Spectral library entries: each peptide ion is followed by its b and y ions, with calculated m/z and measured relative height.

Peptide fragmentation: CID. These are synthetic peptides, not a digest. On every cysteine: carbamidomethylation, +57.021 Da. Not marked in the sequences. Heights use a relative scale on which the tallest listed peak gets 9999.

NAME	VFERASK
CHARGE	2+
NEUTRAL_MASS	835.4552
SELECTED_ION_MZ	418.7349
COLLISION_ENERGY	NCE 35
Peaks
590.3256	9999 [y5]
369.2007	7499 [y6^2]
690.3569	4199 [b6]
737.3940	3999 [y6]
461.2831	2800 [y4]
247.1441	2500 [b2]
603.3250	1200 [b5]
147.1128	900 [y1]
376.1867	900 [b3]
532.2878	700 [b4]
305.1819	500 [y3]
234.1448	400 [y2]
295.6665	200 [y5^2]
345.6821	200 [b6^2]

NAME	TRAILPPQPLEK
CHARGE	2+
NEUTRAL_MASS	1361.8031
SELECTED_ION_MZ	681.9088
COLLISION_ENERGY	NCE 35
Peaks
877.5254	9999 [b8]
555.3613	9398 [b5]
808.4564	8300 [y7]
486.2922	5600 [y4]
1087.6622	1899 [b10]
487.7927	1700 [b9^2]
1216.7048	1600 [b11]
258.1561	1000 [b2]
608.8561	900 [b11^2]
442.2773	800 [b4]
652.4141	700 [b6]
921.5404	700 [y8]
1105.6616	700 [y10]
276.1554	600 [y2]
439.2664	500 [b8^2]
711.4036	500 [y6]
544.3348	400 [b10^2]
329.1932	300 [b3]
389.2395	200 [y3]
553.3344	200 [y10^2]
614.3508	200 [y5]
749.4669	200 [b7]
974.5782	200 [b9]
1034.6245	200 [y9]
631.3850	100 [y11^2]

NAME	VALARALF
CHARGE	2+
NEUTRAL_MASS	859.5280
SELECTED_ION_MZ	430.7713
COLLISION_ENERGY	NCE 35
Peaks
690.4297	9999 [y6]
695.4563	7201 [b7]
345.7185	3798 [y6^2]
171.1128	3501 [b2]
577.3456	3300 [y5]
166.0863	3200 [y1]
348.2318	2099 [b7^2]
284.1969	1200 [b3]
761.4669	1000 [y7]
506.3085	900 [y4]
582.3722	800 [b6]
511.3351	500 [b5]
355.2340	400 [b4]
279.1703	300 [y2]
350.2074	200 [y3]
381.2371	200 [y7^2]

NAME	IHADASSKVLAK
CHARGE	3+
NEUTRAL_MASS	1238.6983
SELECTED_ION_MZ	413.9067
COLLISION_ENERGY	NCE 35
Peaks
495.2849	9999 [y10^2]
402.2529	6401 [y8^2]
251.1503	2300 [b2]
563.8144	2300 [y11^2]
437.2143	1500 [b4]
547.3036	800 [b11^2]
430.3024	500 [y4]
459.7664	500 [y9^2]
166.1206	400 [y3^2]
511.7851	300 [b10^2]
147.1128	200 [y1]
322.1874	200 [b3]
323.2183	200 [y6^2]
366.7343	200 [y7^2]
455.2431	200 [b9^2]
508.2514	200 [b5]
595.2834	200 [b6]
645.4294	200 [y6]
218.1499	100 [y2]
279.7023	100 [y5^2]
331.2340	100 [y3]
558.3973	100 [y5]
682.3155	100 [b7]

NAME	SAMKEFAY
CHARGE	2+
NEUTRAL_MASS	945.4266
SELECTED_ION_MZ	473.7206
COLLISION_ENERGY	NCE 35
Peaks
765.3600	9999 [b7]
788.3647	5497 [y6]
182.0812	4199 [y1]
657.3243	1800 [y5]
394.6860	1500 [y6^2]
694.3229	1400 [b6]
159.0764	1000 [b2]
253.1183	1000 [y2]
383.1836	800 [b7^2]
290.1169	300 [b3]
430.2046	300 [y7^2]
547.2545	300 [b5]
400.1867	200 [y3]
418.2119	200 [b4]
529.2293	200 [y4]

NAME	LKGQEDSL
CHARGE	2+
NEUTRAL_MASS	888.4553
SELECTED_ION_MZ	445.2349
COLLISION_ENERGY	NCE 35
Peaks
427.2664	9999 [b4]
648.2835	9198 [y6]
758.3679	8266 [b7]
242.1863	6264 [b2]
671.3359	5068 [b6]
556.3090	4133 [b5]
219.1339	3466 [y2]
379.6876	2267 [b7^2]
463.2035	1866 [y4]
776.3785	1733 [y7]
334.1609	1466 [y3]
132.1019	1333 [y1]
388.6929	666 [y7^2]
299.2078	400 [b3]
591.2620	267 [y5]
336.1716	133 [b6^2]